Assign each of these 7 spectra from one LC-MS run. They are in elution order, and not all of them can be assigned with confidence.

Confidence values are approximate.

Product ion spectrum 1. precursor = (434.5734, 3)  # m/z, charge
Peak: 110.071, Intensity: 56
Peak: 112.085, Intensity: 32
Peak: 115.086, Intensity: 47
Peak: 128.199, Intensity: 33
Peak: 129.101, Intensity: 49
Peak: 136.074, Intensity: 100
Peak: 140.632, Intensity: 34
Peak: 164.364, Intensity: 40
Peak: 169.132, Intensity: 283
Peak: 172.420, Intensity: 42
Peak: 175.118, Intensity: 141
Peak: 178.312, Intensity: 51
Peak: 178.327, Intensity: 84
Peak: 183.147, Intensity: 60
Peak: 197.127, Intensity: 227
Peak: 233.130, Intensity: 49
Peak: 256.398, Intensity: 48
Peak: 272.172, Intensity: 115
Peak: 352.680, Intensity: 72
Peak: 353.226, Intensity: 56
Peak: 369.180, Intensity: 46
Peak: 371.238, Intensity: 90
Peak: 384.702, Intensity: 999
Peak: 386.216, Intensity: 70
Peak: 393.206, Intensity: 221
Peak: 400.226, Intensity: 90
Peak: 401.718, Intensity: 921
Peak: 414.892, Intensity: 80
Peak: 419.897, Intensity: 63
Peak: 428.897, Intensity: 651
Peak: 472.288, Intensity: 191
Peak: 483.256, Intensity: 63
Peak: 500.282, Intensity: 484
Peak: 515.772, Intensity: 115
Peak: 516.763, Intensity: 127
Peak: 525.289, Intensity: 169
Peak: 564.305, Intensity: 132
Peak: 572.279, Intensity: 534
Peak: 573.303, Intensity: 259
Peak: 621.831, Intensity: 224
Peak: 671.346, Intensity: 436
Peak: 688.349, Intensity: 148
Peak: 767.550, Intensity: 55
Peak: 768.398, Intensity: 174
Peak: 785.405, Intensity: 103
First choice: RLTEPYRNPR
Confidence: very high
Alternatives: none
Error: -1.3 ppm
Bonds covered: 7 of 9
Measured neutral mass: 1300.698 Da
Order not fixed by the main ion series: P5-R7
Peak annotations:
Peak: 110.071, Intensity: 56 [?]
Peak: 112.085, Intensity: 32 [immonium R-NH3]
Peak: 115.086, Intensity: 47 [?]
Peak: 128.199, Intensity: 33 [?]
Peak: 129.101, Intensity: 49 [?]
Peak: 136.074, Intensity: 100 [immonium Y]
Peak: 140.632, Intensity: 34 [?]
Peak: 164.364, Intensity: 40 [?]
Peak: 169.132, Intensity: 283 [?]
Peak: 172.420, Intensity: 42 [?]
Peak: 175.118, Intensity: 141 [y1]
Peak: 178.312, Intensity: 51 [?]
Peak: 178.327, Intensity: 84 [?]
Peak: 183.147, Intensity: 60 [?]
Peak: 197.127, Intensity: 227 [?]
Peak: 233.130, Intensity: 49 [?]
Peak: 256.398, Intensity: 48 [?]
Peak: 272.172, Intensity: 115 [y2]
Peak: 352.680, Intensity: 72 [?]
Peak: 353.226, Intensity: 56 [b3-H2O]
Peak: 369.180, Intensity: 46 [?]
Peak: 371.238, Intensity: 90 [b3]
Peak: 384.702, Intensity: 999 [?]
Peak: 386.216, Intensity: 70 [y3]
Peak: 393.206, Intensity: 221 [y6-NH3^2+]
Peak: 400.226, Intensity: 90 [?]
Peak: 401.718, Intensity: 921 [y6^2+]
Peak: 414.892, Intensity: 80 [?]
Peak: 419.897, Intensity: 63 [?]
Peak: 428.897, Intensity: 651 [precursor-NH3^3+]
Peak: 472.288, Intensity: 191 [a4]
Peak: 483.256, Intensity: 63 [b4-NH3]
Peak: 500.282, Intensity: 484 [b4]
Peak: 515.772, Intensity: 115 [b8^2+]
Peak: 516.763, Intensity: 127 [y8^2+]
Peak: 525.289, Intensity: 169 [y4-NH3]
Peak: 564.305, Intensity: 132 [b9^2+]
Peak: 572.279, Intensity: 534 [?]
Peak: 573.303, Intensity: 259 [y9^2+]
Peak: 621.831, Intensity: 224 [?]
Peak: 671.346, Intensity: 436 [?]
Peak: 688.349, Intensity: 148 [y5-NH3]
Peak: 767.550, Intensity: 55 [?]
Peak: 768.398, Intensity: 174 [?]
Peak: 785.405, Intensity: 103 [y6-NH3]
Probably co-isolated: VPVGDQPR, 2+, precursor 434.24. Ions: b2 197.127, y3 400.226, y5 572.279, y6 671.346, y7 768.398

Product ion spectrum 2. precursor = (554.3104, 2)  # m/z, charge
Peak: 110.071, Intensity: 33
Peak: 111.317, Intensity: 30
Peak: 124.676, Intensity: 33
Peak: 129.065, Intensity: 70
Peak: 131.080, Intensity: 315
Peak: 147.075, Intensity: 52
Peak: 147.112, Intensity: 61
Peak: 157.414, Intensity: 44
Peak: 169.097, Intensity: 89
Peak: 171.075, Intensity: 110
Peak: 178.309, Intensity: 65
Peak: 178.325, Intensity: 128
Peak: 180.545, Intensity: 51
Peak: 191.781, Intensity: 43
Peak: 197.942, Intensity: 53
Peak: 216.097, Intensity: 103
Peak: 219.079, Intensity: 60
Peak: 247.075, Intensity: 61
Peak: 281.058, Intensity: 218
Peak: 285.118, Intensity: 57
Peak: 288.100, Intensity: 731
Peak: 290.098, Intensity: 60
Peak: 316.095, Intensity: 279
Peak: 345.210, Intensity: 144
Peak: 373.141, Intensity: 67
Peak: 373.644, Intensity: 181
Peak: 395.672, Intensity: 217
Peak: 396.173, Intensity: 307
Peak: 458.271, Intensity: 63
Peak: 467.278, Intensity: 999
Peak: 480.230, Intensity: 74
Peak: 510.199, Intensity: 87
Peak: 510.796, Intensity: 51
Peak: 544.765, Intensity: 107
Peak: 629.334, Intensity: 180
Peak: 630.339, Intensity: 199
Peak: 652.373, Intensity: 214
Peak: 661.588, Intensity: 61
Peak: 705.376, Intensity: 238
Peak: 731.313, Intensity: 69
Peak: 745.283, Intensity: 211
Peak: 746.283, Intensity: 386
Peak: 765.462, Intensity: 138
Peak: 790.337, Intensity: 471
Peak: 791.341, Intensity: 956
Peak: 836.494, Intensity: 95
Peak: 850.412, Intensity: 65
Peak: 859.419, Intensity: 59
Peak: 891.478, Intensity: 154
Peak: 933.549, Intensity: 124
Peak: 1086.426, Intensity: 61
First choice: SSPALVAHPTK
Confidence: very high
Alternatives: none
Error: -1.9 ppm
Bonds covered: 7 of 10
Measured neutral mass: 1106.606 Da
Order not fixed by the main ion series: V6-H8, P9-T10
Peak annotations:
Peak: 110.071, Intensity: 33 [immonium H]
Peak: 111.317, Intensity: 30 [?]
Peak: 124.676, Intensity: 33 [?]
Peak: 129.065, Intensity: 70 [?]
Peak: 131.080, Intensity: 315 [?]
Peak: 147.075, Intensity: 52 [a2]
Peak: 147.112, Intensity: 61 [y1]
Peak: 157.414, Intensity: 44 [?]
Peak: 169.097, Intensity: 89 [?]
Peak: 171.075, Intensity: 110 [?]
Peak: 178.309, Intensity: 65 [?]
Peak: 178.325, Intensity: 128 [?]
Peak: 180.545, Intensity: 51 [?]
Peak: 191.781, Intensity: 43 [?]
Peak: 197.942, Intensity: 53 [?]
Peak: 216.097, Intensity: 103 [?]
Peak: 219.079, Intensity: 60 [?]
Peak: 247.075, Intensity: 61 [?]
Peak: 281.058, Intensity: 218 [?]
Peak: 285.118, Intensity: 57 [?]
Peak: 288.100, Intensity: 731 [?]
Peak: 290.098, Intensity: 60 [?]
Peak: 316.095, Intensity: 279 [?]
Peak: 345.210, Intensity: 144 [y3]
Peak: 373.141, Intensity: 67 [?]
Peak: 373.644, Intensity: 181 [?]
Peak: 395.672, Intensity: 217 [?]
Peak: 396.173, Intensity: 307 [?]
Peak: 458.271, Intensity: 63 [y9-H2O^2+]
Peak: 467.278, Intensity: 999 [y9^2+]
Peak: 480.230, Intensity: 74 [?]
Peak: 510.199, Intensity: 87 [?]
Peak: 510.796, Intensity: 51 [y10^2+]
Peak: 544.765, Intensity: 107 [?]
Peak: 629.334, Intensity: 180 [?]
Peak: 630.339, Intensity: 199 [?]
Peak: 652.373, Intensity: 214 [y6]
Peak: 661.588, Intensity: 61 [?]
Peak: 705.376, Intensity: 238 [?]
Peak: 731.313, Intensity: 69 [?]
Peak: 745.283, Intensity: 211 [?]
Peak: 746.283, Intensity: 386 [?]
Peak: 765.462, Intensity: 138 [y7]
Peak: 790.337, Intensity: 471 [?]
Peak: 791.341, Intensity: 956 [?]
Peak: 836.494, Intensity: 95 [y8]
Peak: 850.412, Intensity: 65 [?]
Peak: 859.419, Intensity: 59 [?]
Peak: 891.478, Intensity: 154 [?]
Peak: 933.549, Intensity: 124 [y9]
Peak: 1086.426, Intensity: 61 [?]

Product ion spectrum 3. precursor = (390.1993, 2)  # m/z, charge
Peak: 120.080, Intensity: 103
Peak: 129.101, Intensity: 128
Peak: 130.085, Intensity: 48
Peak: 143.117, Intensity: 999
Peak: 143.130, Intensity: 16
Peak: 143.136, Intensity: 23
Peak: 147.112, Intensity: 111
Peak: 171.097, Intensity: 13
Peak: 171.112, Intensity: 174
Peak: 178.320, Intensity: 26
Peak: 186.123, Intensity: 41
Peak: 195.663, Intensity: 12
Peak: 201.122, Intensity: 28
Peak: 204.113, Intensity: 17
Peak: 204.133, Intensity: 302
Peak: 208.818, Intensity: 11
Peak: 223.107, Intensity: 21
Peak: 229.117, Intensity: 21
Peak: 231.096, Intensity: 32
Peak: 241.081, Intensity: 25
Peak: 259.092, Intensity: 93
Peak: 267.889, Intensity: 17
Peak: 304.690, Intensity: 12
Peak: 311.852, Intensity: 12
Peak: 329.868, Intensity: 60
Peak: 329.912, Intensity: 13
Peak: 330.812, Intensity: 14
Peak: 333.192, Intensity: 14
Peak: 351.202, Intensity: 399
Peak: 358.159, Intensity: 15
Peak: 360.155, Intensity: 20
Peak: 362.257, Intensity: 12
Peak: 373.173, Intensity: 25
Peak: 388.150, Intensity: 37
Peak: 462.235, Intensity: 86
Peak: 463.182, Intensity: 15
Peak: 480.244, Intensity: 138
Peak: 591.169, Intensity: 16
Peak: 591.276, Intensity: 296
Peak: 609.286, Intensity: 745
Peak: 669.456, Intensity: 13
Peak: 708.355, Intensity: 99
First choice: AVEEFGK
Confidence: very high
Alternatives: none
Error: -2.7 ppm
Bonds covered: 6 of 6
Measured neutral mass: 778.384 Da
Order not fixed by the main ion series: none
Peak annotations:
Peak: 120.080, Intensity: 103 [immonium F]
Peak: 129.101, Intensity: 128 [y1-H2O]
Peak: 130.085, Intensity: 48 [y1-NH3]
Peak: 143.117, Intensity: 999 [a2]
Peak: 143.130, Intensity: 16 [?]
Peak: 143.136, Intensity: 23 [?]
Peak: 147.112, Intensity: 111 [y1]
Peak: 171.097, Intensity: 13 [?]
Peak: 171.112, Intensity: 174 [b2]
Peak: 178.320, Intensity: 26 [?]
Peak: 186.123, Intensity: 41 [y2-H2O]
Peak: 195.663, Intensity: 12 [?]
Peak: 201.122, Intensity: 28 [internal-VE-CO]
Peak: 204.113, Intensity: 17 [?]
Peak: 204.133, Intensity: 302 [y2]
Peak: 208.818, Intensity: 11 [?]
Peak: 223.107, Intensity: 21 [?]
Peak: 229.117, Intensity: 21 [internal-VE]
Peak: 231.096, Intensity: 32 [internal-EE-CO]
Peak: 241.081, Intensity: 25 [internal-EE-H2O]
Peak: 259.092, Intensity: 93 [internal-EE]
Peak: 267.889, Intensity: 17 [?]
Peak: 304.690, Intensity: 12 [?]
Peak: 311.852, Intensity: 12 [?]
Peak: 329.868, Intensity: 60 [?]
Peak: 329.912, Intensity: 13 [?]
Peak: 330.812, Intensity: 14 [?]
Peak: 333.192, Intensity: 14 [y3-H2O]
Peak: 351.202, Intensity: 399 [y3]
Peak: 358.159, Intensity: 15 [internal-VEE]
Peak: 360.155, Intensity: 20 [?]
Peak: 362.257, Intensity: 12 [?]
Peak: 373.173, Intensity: 25 [?]
Peak: 388.150, Intensity: 37 [?]
Peak: 462.235, Intensity: 86 [y4-H2O]
Peak: 463.182, Intensity: 15 [internal-EEFG]
Peak: 480.244, Intensity: 138 [y4]
Peak: 591.169, Intensity: 16 [?]
Peak: 591.276, Intensity: 296 [y5-H2O]
Peak: 609.286, Intensity: 745 [y5]
Peak: 669.456, Intensity: 13 [?]
Peak: 708.355, Intensity: 99 [y6]

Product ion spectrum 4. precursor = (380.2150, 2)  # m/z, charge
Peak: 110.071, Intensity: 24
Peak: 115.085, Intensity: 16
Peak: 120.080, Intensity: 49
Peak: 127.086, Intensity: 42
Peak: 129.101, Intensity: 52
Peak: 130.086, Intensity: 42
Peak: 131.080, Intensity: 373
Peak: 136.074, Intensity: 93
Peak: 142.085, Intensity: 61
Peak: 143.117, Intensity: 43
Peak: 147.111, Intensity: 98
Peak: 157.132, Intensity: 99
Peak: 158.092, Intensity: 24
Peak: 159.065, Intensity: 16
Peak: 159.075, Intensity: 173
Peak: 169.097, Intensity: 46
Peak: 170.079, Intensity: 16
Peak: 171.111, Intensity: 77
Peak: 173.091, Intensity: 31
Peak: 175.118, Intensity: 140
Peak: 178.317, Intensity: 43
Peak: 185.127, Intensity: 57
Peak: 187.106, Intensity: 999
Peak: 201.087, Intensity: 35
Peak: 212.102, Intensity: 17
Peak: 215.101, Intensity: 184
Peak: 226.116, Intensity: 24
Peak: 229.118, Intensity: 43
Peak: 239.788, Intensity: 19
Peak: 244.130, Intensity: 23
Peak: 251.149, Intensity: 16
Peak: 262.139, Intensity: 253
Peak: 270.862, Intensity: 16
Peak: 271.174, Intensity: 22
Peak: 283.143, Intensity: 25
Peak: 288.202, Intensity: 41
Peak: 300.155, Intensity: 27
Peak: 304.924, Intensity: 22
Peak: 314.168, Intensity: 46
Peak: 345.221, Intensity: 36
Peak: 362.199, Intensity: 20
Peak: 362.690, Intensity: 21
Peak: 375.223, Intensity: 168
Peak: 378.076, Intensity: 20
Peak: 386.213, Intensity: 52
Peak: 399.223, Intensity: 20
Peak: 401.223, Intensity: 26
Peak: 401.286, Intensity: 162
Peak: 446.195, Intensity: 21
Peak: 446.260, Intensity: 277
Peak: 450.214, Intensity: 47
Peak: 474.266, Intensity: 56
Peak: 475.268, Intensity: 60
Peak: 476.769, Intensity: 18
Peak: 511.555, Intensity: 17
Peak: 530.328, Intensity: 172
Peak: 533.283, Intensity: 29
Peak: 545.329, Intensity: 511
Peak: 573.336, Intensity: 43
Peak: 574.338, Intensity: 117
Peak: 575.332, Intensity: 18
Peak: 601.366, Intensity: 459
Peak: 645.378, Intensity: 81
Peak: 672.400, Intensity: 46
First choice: DVVALDK
Confidence: moderate
Alternatives: none
Measured neutral mass: 758.415 Da
Peak annotations:
Peak: 110.071, Intensity: 24 [?]
Peak: 115.085, Intensity: 16 [?]
Peak: 120.080, Intensity: 49 [?]
Peak: 127.086, Intensity: 42 [?]
Peak: 129.101, Intensity: 52 [y1-H2O]
Peak: 130.086, Intensity: 42 [y1-NH3]
Peak: 131.080, Intensity: 373 [?]
Peak: 136.074, Intensity: 93 [?]
Peak: 142.085, Intensity: 61 [?]
Peak: 143.117, Intensity: 43 [internal-VA-CO]
Peak: 147.111, Intensity: 98 [y1]
Peak: 157.132, Intensity: 99 [internal-AL-CO]
Peak: 158.092, Intensity: 24 [?]
Peak: 159.065, Intensity: 16 [?]
Peak: 159.075, Intensity: 173 [?]
Peak: 169.097, Intensity: 46 [?]
Peak: 170.079, Intensity: 16 [?]
Peak: 171.111, Intensity: 77 [internal-VA]
Peak: 173.091, Intensity: 31 [?]
Peak: 175.118, Intensity: 140 [?]
Peak: 178.317, Intensity: 43 [?]
Peak: 185.127, Intensity: 57 [internal-AL]
Peak: 187.106, Intensity: 999 [a2]
Peak: 201.087, Intensity: 35 [?]
Peak: 212.102, Intensity: 17 [?]
Peak: 215.101, Intensity: 184 [b2]
Peak: 226.116, Intensity: 24 [?]
Peak: 229.118, Intensity: 43 [internal-LD]
Peak: 239.788, Intensity: 19 [?]
Peak: 244.130, Intensity: 23 [y2-H2O]
Peak: 251.149, Intensity: 16 [?]
Peak: 262.139, Intensity: 253 [y2]
Peak: 270.862, Intensity: 16 [?]
Peak: 271.174, Intensity: 22 [?]
Peak: 283.143, Intensity: 25 [?]
Peak: 288.202, Intensity: 41 [?]
Peak: 300.155, Intensity: 27 [internal-ALD]
Peak: 304.924, Intensity: 22 [?]
Peak: 314.168, Intensity: 46 [b3]
Peak: 345.221, Intensity: 36 [?]
Peak: 362.199, Intensity: 20 [?]
Peak: 362.690, Intensity: 21 [?]
Peak: 375.223, Intensity: 168 [y3]
Peak: 378.076, Intensity: 20 [?]
Peak: 386.213, Intensity: 52 [?]
Peak: 399.223, Intensity: 20 [internal-VALD]
Peak: 401.223, Intensity: 26 [?]
Peak: 401.286, Intensity: 162 [?]
Peak: 446.195, Intensity: 21 [?]
Peak: 446.260, Intensity: 277 [y4]
Peak: 450.214, Intensity: 47 [?]
Peak: 474.266, Intensity: 56 [?]
Peak: 475.268, Intensity: 60 [?]
Peak: 476.769, Intensity: 18 [?]
Peak: 511.555, Intensity: 17 [?]
Peak: 530.328, Intensity: 172 [?]
Peak: 533.283, Intensity: 29 [?]
Peak: 545.329, Intensity: 511 [y5]
Peak: 573.336, Intensity: 43 [?]
Peak: 574.338, Intensity: 117 [?]
Peak: 575.332, Intensity: 18 [?]
Peak: 601.366, Intensity: 459 [?]
Peak: 645.378, Intensity: 81 [?]
Peak: 672.400, Intensity: 46 [?]

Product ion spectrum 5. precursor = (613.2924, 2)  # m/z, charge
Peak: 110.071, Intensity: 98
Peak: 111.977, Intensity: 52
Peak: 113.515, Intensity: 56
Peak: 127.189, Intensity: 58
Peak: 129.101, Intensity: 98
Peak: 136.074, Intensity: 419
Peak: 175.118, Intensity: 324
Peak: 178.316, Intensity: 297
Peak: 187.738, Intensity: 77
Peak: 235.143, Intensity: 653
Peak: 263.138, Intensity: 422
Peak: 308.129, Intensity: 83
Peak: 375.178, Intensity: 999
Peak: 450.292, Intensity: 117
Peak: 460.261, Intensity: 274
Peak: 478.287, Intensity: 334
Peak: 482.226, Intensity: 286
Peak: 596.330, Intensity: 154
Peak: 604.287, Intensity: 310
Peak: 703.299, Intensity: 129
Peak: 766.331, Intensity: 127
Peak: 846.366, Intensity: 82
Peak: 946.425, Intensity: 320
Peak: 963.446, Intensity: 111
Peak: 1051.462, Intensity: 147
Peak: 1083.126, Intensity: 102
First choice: unknown
Measured neutral mass: 1224.570 Da

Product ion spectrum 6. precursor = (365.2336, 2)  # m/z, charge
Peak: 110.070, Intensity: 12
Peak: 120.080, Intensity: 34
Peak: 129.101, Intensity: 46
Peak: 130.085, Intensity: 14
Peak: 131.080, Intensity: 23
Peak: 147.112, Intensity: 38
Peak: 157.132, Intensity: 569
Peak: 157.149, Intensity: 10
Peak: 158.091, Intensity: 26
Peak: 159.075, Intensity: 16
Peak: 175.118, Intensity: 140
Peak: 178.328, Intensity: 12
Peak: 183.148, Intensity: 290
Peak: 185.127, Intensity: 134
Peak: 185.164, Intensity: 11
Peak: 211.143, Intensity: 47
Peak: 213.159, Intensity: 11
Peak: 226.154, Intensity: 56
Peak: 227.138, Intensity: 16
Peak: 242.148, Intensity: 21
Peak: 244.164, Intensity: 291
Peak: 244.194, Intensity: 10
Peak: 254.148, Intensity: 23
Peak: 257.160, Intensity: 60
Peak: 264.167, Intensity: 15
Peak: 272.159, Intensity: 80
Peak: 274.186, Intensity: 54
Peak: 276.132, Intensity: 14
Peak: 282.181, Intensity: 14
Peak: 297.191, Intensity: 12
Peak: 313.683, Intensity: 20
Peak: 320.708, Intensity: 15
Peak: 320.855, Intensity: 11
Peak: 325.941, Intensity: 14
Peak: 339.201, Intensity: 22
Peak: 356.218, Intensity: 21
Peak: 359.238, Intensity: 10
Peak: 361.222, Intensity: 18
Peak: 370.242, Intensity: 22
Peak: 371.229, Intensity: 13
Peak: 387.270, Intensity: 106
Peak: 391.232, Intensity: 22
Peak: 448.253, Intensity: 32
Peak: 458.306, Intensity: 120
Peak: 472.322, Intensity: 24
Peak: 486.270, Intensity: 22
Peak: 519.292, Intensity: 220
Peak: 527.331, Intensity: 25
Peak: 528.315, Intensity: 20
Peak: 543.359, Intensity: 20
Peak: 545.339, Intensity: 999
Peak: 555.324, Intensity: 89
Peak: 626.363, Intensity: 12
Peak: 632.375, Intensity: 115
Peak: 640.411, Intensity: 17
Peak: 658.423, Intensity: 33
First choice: ALSALVR
Confidence: high
Alternatives: none
Error: -2.5 ppm
Bonds covered: 6 of 6
Measured neutral mass: 728.453 Da
Order not fixed by the main ion series: none
Peak annotations:
Peak: 110.070, Intensity: 12 [?]
Peak: 120.080, Intensity: 34 [?]
Peak: 129.101, Intensity: 46 [?]
Peak: 130.085, Intensity: 14 [?]
Peak: 131.080, Intensity: 23 [internal-SA-CO]
Peak: 147.112, Intensity: 38 [?]
Peak: 157.132, Intensity: 569 [a2]
Peak: 157.149, Intensity: 10 [?]
Peak: 158.091, Intensity: 26 [y1-NH3]
Peak: 159.075, Intensity: 16 [internal-SA]
Peak: 175.118, Intensity: 140 [y1]
Peak: 178.328, Intensity: 12 [?]
Peak: 183.148, Intensity: 290 [?]
Peak: 185.127, Intensity: 134 [b2]
Peak: 185.164, Intensity: 11 [internal-LV-CO]
Peak: 211.143, Intensity: 47 [?]
Peak: 213.159, Intensity: 11 [internal-LV]
Peak: 226.154, Intensity: 56 [?]
Peak: 227.138, Intensity: 16 [?]
Peak: 242.148, Intensity: 21 [?]
Peak: 244.164, Intensity: 291 [a3]
Peak: 244.194, Intensity: 10 [?]
Peak: 254.148, Intensity: 23 [b3-H2O]
Peak: 257.160, Intensity: 60 [y2-NH3]
Peak: 264.167, Intensity: 15 [y5-H2O^2+]
Peak: 272.159, Intensity: 80 [b3]
Peak: 274.186, Intensity: 54 [y2]
Peak: 276.132, Intensity: 14 [?]
Peak: 282.181, Intensity: 14 [?]
Peak: 297.191, Intensity: 12 [?]
Peak: 313.683, Intensity: 20 [?]
Peak: 320.708, Intensity: 15 [y6-H2O^2+]
Peak: 320.855, Intensity: 11 [?]
Peak: 325.941, Intensity: 14 [?]
Peak: 339.201, Intensity: 22 [?]
Peak: 356.218, Intensity: 21 [?]
Peak: 359.238, Intensity: 10 [?]
Peak: 361.222, Intensity: 18 [?]
Peak: 370.242, Intensity: 22 [y3-NH3]
Peak: 371.229, Intensity: 13 [internal-SALV]
Peak: 387.270, Intensity: 106 [y3]
Peak: 391.232, Intensity: 22 [?]
Peak: 448.253, Intensity: 32 [?]
Peak: 458.306, Intensity: 120 [y4]
Peak: 472.322, Intensity: 24 [?]
Peak: 486.270, Intensity: 22 [?]
Peak: 519.292, Intensity: 220 [?]
Peak: 527.331, Intensity: 25 [y5-H2O]
Peak: 528.315, Intensity: 20 [y5-NH3]
Peak: 543.359, Intensity: 20 [?]
Peak: 545.339, Intensity: 999 [y5]
Peak: 555.324, Intensity: 89 [?]
Peak: 626.363, Intensity: 12 [?]
Peak: 632.375, Intensity: 115 [?]
Peak: 640.411, Intensity: 17 [y6-H2O]
Peak: 658.423, Intensity: 33 [y6]

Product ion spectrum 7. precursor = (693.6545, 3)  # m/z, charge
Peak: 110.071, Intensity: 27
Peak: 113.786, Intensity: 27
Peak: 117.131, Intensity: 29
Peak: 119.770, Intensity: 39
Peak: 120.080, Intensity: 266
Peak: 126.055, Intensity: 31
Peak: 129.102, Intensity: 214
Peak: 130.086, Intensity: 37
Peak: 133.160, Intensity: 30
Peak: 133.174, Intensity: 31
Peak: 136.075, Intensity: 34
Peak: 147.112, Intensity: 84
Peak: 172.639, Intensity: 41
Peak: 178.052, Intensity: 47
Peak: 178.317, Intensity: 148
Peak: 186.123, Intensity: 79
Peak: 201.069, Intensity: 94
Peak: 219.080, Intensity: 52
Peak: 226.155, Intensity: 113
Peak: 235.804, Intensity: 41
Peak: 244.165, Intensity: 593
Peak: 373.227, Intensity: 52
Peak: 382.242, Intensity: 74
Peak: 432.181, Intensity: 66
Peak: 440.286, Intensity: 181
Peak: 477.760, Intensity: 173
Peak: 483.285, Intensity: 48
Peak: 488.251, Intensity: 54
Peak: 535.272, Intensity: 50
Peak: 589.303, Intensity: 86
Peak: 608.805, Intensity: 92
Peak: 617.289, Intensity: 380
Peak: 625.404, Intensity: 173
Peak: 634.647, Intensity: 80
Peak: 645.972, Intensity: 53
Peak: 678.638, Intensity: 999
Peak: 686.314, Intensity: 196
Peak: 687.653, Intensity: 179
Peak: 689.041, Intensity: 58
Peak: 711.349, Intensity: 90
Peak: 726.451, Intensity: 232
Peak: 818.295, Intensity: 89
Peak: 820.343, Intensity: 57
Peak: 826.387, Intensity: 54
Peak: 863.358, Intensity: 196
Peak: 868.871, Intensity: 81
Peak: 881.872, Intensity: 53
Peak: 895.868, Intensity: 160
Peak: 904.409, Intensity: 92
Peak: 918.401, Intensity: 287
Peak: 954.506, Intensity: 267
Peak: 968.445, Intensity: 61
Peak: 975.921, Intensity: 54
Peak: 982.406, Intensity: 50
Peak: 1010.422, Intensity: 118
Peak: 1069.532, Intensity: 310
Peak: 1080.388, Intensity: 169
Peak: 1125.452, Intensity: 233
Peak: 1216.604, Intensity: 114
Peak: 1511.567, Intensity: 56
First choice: unidentified
Measured neutral mass: 2077.942 Da

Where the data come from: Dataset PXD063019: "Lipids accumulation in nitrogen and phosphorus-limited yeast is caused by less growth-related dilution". The study's record names Yarrowia lipolytica and Rhodotorula toruloides. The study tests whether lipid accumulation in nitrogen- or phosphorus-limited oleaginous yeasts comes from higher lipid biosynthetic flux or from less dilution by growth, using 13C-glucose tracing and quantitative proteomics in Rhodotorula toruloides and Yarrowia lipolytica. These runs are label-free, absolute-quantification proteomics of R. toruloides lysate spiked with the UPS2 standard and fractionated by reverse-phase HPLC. Cleaved with trypsin. Fragmentation = HCD.